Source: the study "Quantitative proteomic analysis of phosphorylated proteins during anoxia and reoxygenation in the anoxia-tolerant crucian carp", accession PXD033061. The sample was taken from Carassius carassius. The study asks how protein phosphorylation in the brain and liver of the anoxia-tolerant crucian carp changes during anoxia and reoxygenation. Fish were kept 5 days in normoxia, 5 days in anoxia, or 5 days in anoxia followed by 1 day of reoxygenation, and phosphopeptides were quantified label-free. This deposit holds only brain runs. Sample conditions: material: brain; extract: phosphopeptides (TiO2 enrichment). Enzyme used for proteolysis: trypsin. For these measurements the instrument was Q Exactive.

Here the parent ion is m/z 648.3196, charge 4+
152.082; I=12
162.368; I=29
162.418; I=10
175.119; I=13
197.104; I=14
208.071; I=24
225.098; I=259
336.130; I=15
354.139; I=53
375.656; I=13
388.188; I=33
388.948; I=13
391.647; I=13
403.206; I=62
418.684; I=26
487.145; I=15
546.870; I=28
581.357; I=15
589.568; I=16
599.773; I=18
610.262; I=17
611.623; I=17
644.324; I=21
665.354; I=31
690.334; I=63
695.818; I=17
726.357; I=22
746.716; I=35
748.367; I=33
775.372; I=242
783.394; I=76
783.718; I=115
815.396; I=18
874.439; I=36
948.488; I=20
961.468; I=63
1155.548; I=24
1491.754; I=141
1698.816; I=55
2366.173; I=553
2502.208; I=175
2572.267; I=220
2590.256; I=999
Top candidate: SHENEVEVLRGELHSVKEDNNR
Match confidence: 0.90
Modifications: none | Molecular formula: C106H172N36O40 | Precursor error: -1.5 ppm | Explained intensity: 68% | Bond coverage: 9 of 21 | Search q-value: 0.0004 | Neutral mass: 2589.249 Da
Peak labels: 175.119: y1 | 197.104: a2 | 225.098: b2 | 336.130: b3-H2O | 354.139: b3 | 388.188: y6++ | 403.206: y3 | 665.354: y17+++ | 690.334: b12++ | 775.372: y6 | 815.396: b14++ | 874.439: y7 | 961.468: y8 | 1698.816: b15-H2O | 2366.173: y20 | 2590.256: prec